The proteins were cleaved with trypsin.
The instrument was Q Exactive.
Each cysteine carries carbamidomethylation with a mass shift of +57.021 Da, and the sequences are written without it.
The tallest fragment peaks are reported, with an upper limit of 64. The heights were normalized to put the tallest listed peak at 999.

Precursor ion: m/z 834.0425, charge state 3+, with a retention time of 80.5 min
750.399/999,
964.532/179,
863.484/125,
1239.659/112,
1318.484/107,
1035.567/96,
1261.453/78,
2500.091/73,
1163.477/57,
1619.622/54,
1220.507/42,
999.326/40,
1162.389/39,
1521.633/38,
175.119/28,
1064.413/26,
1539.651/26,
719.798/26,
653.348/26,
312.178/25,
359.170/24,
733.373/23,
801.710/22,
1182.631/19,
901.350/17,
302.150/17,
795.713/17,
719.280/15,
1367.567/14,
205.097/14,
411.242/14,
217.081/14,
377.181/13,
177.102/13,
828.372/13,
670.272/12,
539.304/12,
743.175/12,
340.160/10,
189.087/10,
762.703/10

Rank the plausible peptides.
SEDS(ph)EDKQYVGFATLPNQVHR
Match probability: 95%

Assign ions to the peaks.
y1 (175.119), y2 (312.178), y3 (411.242), y4 (539.304), y5 (653.348), y6 (750.399), y7 (863.484), y8 (964.532), y9 (1035.567), y10 (1182.631), y11 (1239.659), b2 (217.081), b6 (743.175), b8 (999.326), b9 (1162.389), b10 (1261.453), b11 (1318.484), y6-NH3 (733.373), b8-H3PO4 (901.350), b9-H3PO4 (1064.413), b10-H3PO4 (1163.477), b11-H3PO4 (1220.507), b12-H3PO4 (1367.567), b14-H3PO4 (1539.651), b14-H2O (1619.622), a2 (189.087), prec-NH3³⁺ (828.372), int GF-CO (177.102), int GF (205.097), int PNQ (340.160), int GFAT (377.181)

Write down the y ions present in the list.
y1, y2, y3, y4, y5, y6, y7, y8, y9, y10 and y11.